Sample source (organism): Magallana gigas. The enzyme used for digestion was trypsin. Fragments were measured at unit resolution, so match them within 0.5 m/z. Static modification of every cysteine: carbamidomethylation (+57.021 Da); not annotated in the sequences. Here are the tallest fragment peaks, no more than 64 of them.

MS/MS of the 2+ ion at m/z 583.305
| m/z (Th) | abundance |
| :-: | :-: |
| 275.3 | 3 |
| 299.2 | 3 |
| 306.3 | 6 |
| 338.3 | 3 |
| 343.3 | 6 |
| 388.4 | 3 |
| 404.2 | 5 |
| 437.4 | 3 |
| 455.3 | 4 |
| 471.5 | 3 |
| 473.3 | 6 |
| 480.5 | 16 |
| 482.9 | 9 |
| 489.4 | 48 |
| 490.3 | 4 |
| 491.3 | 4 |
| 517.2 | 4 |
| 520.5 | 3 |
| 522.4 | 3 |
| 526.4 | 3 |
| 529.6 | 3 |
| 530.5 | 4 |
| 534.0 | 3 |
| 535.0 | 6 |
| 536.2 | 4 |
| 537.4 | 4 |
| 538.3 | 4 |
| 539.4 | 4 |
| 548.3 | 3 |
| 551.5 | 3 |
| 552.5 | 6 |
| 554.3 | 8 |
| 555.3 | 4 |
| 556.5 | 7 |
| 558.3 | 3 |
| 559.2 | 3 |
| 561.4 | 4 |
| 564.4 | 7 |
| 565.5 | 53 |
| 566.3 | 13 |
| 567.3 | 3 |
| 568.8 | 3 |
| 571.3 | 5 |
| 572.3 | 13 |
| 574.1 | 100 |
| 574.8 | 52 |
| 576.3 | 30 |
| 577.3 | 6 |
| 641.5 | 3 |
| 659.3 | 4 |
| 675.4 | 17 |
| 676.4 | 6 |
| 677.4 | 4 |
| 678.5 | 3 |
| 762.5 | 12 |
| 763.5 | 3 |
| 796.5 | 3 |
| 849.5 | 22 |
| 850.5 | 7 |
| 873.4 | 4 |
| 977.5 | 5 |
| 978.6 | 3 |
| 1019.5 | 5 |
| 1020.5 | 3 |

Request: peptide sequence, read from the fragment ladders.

The neutral mass calculated from the precursor m/z 583.305 and charge 2+ is 1164.595 Da.

In the y series, reading runs from the C-terminus and begins at water plus a proton (19.018):
y2 275.3: +256.3 = a gap consistent with K/Q + K/Q
y3 388.4: +113.1 = L/I
y4 489.4: +101.0 = T
y5 576.3: +86.9 = S
y6 675.4: +99.1 = V
y7 762.5: +87.1 = S
y8 849.5: +87.0 = S
y9 977.5: +128.0 = K/Q
Remainder from the last y ion to MH+: 188.1 = possibly G + M, or S + T (order not shown)

Reading the b ions from the N-terminus, with a proton (1.007) as the start:
b? 404.2: +403.2 = a gap, not read here
b? 491.3: +87.1 = S
b? 1019.5: +528.2 = a gap, not read here
Mass difference, last b ion to MH+ minus H2O: 128.1 = K/Q

Given the precursor mass, the b ion at 1019.5 and the y ion at 275.3 break bonds that are 128.2 apart: K/Q

That gives [188.1 Da](K/Q)SSVSTL(K/Q)(K/Q); these steps do not settle the rest. Leu and Ile weigh the same, so both are written L.

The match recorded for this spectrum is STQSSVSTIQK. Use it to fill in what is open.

The gap of 188.1 is ST, calculated 188.080.
Its calculated mass is 1164.599 Da, and the precursor gives 1164.595.

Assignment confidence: 99%
Peak identities:
275.3,y_2
388.4,y_3
489.4,y_4
576.3,y_5
675.4,y_6
762.5,y_7
849.5,y_8
977.5,y_9
404.2,b_4
491.3,b_5
1019.5,b_10
558.3,y_5-H2O
480.5,y_9-H2O^2+
299.2,b_3-H2O
473.3,b_5-H2O
572.3,b_6-H2O
659.3,b_7-H2O
873.4,b_9-H2O
574.1,precursor-H2O^2+
490.3,y_4 iso1
577.3,y_5 iso1
676.4,y_6 iso1
763.5,y_7 iso1
850.5,y_8 iso1
978.6,y_9 iso1
1020.5,b_10 iso1